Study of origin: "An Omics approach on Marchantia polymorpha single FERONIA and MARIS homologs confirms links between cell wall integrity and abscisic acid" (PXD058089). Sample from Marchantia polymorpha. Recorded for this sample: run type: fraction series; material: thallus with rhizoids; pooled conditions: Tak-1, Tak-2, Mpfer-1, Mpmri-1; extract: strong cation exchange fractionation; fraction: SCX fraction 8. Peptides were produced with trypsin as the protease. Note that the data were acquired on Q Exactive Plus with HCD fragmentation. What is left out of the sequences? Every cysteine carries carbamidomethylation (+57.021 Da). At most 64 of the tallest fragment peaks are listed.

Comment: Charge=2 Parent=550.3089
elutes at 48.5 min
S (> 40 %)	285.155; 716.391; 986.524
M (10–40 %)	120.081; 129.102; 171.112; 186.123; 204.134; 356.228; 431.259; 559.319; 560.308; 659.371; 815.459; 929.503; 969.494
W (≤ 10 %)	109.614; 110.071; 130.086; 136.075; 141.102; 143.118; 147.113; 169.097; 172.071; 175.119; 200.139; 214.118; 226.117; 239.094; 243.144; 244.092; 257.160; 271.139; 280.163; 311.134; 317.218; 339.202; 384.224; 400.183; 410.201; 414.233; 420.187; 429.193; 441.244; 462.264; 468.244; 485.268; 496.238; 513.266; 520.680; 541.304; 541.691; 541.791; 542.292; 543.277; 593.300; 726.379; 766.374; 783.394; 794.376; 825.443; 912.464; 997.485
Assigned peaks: y1-H2O at 129.10, y1-NH3 at 130.09, a2 at 143.12, y1 at 147.11, b2 at 171.11, int. GN at 172.07, y2-H2O at 186.12, y2 at 204.13, int. NV at 214.12, int. EN at 244.09, a3 at 257.16, int. GNV at 271.14, b3 at 285.16, y3 at 317.22, a4 at 356.23, b4 at 384.22, int. GVEN at 400.18, y4-NH3 at 414.23, y4 at 431.26, b5 at 441.24, prec-H2O^2 at 541.30, prec-NH3^2 at 541.79, y5-H2O at 542.29, y5-NH3 at 543.28, y5 at 560.31, y6 at 659.37, y7 at 716.39, b8-NH3 at 766.37, b8 at 783.39, y8 at 815.46, y9 at 929.50, y10-NH3 at 969.49, y10 at 986.52
Leading candidate: IGNVGVENIGK
Match confidence: 0.99
PTMs: none | Elemental formula: C47H82N14O16 | Calculated monoisotopic mass: 1098.6033 Da | Mass error: -0.1 ppm | Explained intensity: 77% | Backbone bonds with an ion: 10 of 10 | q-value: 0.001 | Measured neutral mass: 1098.603 Da | Specificity: one end was not made by the enzyme | Order taken from the database: none